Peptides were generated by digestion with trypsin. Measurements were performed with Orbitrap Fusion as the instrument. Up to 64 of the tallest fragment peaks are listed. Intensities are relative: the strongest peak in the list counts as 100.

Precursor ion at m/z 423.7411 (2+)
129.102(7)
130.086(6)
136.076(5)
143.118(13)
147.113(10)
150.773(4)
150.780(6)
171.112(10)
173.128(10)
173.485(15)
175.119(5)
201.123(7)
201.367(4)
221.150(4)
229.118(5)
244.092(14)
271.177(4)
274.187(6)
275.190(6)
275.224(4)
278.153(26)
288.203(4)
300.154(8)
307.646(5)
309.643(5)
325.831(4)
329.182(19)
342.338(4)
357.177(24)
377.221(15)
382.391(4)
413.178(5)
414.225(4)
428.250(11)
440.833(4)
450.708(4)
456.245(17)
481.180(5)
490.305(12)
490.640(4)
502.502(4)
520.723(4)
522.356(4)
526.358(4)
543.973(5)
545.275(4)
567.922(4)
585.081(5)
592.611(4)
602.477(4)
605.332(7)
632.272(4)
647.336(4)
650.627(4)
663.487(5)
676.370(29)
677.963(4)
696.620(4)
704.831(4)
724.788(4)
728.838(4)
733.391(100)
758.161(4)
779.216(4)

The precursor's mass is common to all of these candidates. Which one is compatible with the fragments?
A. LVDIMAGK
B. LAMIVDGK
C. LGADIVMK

(C)
b and y ion matches: 2 for A, 2 for B and 9 for C.

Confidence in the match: secure, 99%
Interpreted peaks: {"y1-H2O": 129.10, "y1-NH3": 130.09, "a2": 143.12, "y1": 147.11, "b2": 171.11, "internal DI-CO": 201.12, "internal DI": 229.12, "internal GAD": 244.09, "y2": 278.15, "internal ADI": 300.15, "a4": 329.18, "b4": 357.18, "y3": 377.22, "y4": 490.31, "y5": 605.33, "y6": 676.37, "y7": 733.39}